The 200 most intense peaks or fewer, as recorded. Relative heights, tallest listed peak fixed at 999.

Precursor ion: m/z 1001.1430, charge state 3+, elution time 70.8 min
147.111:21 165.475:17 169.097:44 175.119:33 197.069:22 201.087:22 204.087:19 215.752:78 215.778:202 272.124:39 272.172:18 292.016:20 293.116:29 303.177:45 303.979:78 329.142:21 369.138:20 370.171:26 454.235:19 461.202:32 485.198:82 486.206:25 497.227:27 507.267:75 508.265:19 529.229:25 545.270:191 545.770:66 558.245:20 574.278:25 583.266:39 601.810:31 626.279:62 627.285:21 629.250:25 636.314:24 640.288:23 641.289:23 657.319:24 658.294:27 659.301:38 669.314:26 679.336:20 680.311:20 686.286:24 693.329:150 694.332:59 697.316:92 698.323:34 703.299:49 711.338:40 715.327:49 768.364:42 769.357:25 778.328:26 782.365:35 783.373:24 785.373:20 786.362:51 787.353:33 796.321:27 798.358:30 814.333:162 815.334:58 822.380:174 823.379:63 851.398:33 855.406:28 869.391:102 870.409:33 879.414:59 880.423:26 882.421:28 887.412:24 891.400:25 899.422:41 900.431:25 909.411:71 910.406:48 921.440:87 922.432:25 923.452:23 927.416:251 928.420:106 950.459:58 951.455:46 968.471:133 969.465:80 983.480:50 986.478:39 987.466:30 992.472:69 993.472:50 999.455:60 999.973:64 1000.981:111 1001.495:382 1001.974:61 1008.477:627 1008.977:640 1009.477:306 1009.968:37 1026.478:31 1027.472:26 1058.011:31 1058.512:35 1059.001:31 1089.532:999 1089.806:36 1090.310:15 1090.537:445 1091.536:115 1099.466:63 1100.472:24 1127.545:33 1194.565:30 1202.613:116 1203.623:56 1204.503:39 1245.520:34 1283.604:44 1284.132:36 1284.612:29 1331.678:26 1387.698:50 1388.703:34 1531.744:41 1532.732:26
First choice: AEAEGASVATVPGSGADGSGQLPAVEGEGFGAR
Estimated confidence: 0.99
Modifications: none | Elemental formula: C125H197N37O49 | Precursor mass error: +0.4 ppm | Intensity explained: 60% | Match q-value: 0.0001 | Species: Bos taurus | Precursor neutral mass: 3000.407 Da | Residues the ladder does not order: A1-E2, E4-A6, S7-V8, P12-D17, G18-S19, G20-Q21, G29-F30, G31-A32
Fragment ions:
| m/z | ion |
|---|---|
| 169.097 | int PA |
| 175.119 | y1 |
| 201.087 | b2 |
| 272.124 | b3 |
| 303.177 | y3 |
| 370.171 | int PGSGA |
| 485.198 | int PGSGAD |
| 486.206 | int PGSGAD+i |
| 507.267 | y5 |
| 508.265 | y5+i |
| 529.229 | b6 |
| 545.270 | y11^2 |
| 545.770 | y11^2+i |
| 601.810 | y12^2 |
| 636.314 | y6 |
| 657.319 | y13-NH3^2 |
| 693.329 | y7 |
| 694.332 | y7+i |
| 697.316 | b8-H2O |
| 698.323 | b8-H2O+i |
| 715.327 | b8 |
| 768.364 | b9-H2O |
| 786.362 | b9 |
| 822.380 | y8 |
| 823.379 | y8+i |
| 869.391 | b10-H2O |
| 879.414 | y19-NH3^2 |
| 887.412 | b10 |
| 921.440 | y9 |
| 922.432 | y20-H2O^2 |
| 968.471 | b11-H2O |
| 986.478 | b11 |
| 992.472 | y10 |
| 993.472 | y10+i |
| 999.455 | y22-H2O^2 |
| 1008.477 | y22^2 |
| 1008.977 | y22^2+i |
| 1009.477 | y22^2+2i |
| 1058.011 | y23^2 |
| 1058.512 | y23^2+i |
| 1089.532 | y11 |
| 1090.537 | y11+i |
| 1091.536 | y11+2i |
| 1202.613 | y12 |
| 1203.623 | y12+i |
| 1387.698 | y14 |
| 1388.703 | y14+i |
| 1531.744 | y16 |

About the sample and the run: Species of origin: Bos taurus. The proteins were cleaved with trypsin. Data were collected with HCD fragmentation on Q Exactive.